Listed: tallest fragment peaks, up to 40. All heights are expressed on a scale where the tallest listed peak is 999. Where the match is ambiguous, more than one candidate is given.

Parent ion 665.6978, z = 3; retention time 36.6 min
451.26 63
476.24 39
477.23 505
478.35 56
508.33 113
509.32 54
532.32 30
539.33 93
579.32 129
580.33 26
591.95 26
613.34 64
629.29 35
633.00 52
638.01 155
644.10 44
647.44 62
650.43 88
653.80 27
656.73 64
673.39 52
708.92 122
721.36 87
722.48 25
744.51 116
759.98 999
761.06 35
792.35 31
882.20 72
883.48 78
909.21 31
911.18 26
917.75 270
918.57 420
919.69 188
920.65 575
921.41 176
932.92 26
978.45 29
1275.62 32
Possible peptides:
1) [+304.2071]-GDSRPAEAGEAAAGK[+304.2071]: high
Theoretical neutral mass: 1994.0678 Da
Intensity explained: 53%
Organism: Homo sapiens
Precursor neutral mass: 1994.072 Da
Order not shown by the fragments: G1-D2, S3-R4, P5-E7, A8-E10
Peak labels: 759.98 -> y13^2 | 477.23 -> b2 | 638.01 -> b10^2 | 579.32 -> y3 | 708.92 -> b12^2 | 744.51 -> b13^2 | 508.33 -> y2 | 539.33 -> y14-18^3 | 650.43 -> y4 | 721.36 -> y5 | 451.26 -> y1 | 478.35 -> b2+i | 673.39 -> b11^2 | 1275.62 -> y11 | 978.45 -> y8 | 580.33 -> y3+i | 722.48 -> y5+i

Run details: The sample analysed here came from Homo sapiens. Sample conditions: strain: neuroblastoma cell line expressing inducible ALK-BirA*; material: cells; extract: streptavidin pull-down of biotinylated proteins. The sample was digested using trypsin. Measured on Orbitrap Fusion Lumos (CID). Fragment masses are of low resolution, good to about 0.5 m/z.